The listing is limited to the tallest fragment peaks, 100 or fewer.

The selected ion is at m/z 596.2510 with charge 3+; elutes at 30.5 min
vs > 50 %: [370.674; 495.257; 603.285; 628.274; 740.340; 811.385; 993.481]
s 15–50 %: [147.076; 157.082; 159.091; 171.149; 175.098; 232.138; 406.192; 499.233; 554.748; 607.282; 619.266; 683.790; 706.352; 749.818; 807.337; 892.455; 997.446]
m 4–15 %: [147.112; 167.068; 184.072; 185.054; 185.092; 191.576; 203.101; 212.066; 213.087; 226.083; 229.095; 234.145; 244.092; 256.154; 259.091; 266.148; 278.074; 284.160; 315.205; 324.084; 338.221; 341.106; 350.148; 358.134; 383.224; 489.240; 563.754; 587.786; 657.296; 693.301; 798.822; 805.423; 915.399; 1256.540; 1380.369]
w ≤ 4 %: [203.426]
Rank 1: SSNNEEEWAHNQEGR (0.99)
Modifications: none
Backbone bonds with an ion: 9 of 14
Protein: (thale cress) hypothetical protein (AT9943_LOCUS15160, A0A7G2EYF9)
Protein positions: 295-309
Organism: Arabidopsis thaliana
Assignments:
- 232.138: y2
- 489.240: y4
- 603.285: y5
- 740.340: y6
- 370.674: y6++
- 811.385: y7
- 406.192: y7++
- 499.233: y8++
- 563.754: y9++
- 628.274: y10++
- 749.818: y12++
- 554.748: y9-H2O++
- 619.266: y10-H2O++
- 683.790: y11-H2O++
- 147.076: a2
- 226.083: internal-NE-H2O
- 244.092: internal-NE
- 259.091: internal-EE
- 358.134: internal-NNE
- 159.091: imm W

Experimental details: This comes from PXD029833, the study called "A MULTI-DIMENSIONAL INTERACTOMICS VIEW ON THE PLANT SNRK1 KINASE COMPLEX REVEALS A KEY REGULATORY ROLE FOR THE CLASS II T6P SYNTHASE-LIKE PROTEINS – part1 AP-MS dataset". Source organism: Arabidopsis thaliana. Protease: trypsin.